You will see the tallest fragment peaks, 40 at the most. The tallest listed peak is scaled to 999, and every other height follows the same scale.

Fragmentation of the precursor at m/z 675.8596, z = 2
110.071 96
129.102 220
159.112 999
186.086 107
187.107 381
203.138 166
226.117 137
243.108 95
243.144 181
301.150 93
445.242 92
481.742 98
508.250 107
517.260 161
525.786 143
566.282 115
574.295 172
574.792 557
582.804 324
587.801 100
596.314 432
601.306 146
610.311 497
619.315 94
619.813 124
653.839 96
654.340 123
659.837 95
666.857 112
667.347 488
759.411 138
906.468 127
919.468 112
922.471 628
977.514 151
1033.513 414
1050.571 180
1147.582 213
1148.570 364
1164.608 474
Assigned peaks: 203.138 y2, 445.242 y5, 759.411 y8, 922.471 y9, 1050.571 y10, 525.786 y10^2+, 1164.608 y11, 582.804 y11^2+, 187.107 b2, 301.150 b3, 906.468 b8, 977.514 b9, 1148.570 b11, 574.792 b11^2+, 610.311 b12^2+, 1147.582 y11-17, 574.295 b5-18, 566.282 b11-17^2+, 601.306 b12-18^2+, 159.112 a2, 666.857 prec-18^2+, 667.347 prec-17^2+, 186.086 int NA, 243.108 int AGN, 243.144 int NK
Proposed peptide: SVNKYRGTAGNAL
Confidence: very strong, 99%
Precursor error: -0.4 ppm; Matched intensity: 74%; Bond coverage: 8 of 12; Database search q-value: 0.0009; Protein: Fibrinogen beta chain (FGB, P02675); Protein positions: 371-383; Taxon: Homo sapiens; Neutral mass: 1349.705 Da

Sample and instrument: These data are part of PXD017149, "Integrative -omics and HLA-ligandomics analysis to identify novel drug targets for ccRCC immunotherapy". Derived from Homo sapiens. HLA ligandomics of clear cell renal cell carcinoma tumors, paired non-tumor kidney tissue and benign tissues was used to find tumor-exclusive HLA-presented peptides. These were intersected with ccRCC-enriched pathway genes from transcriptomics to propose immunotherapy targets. The peptides were measured without protease digestion. Instrument: LTQ Orbitrap; fragmentation: HCD.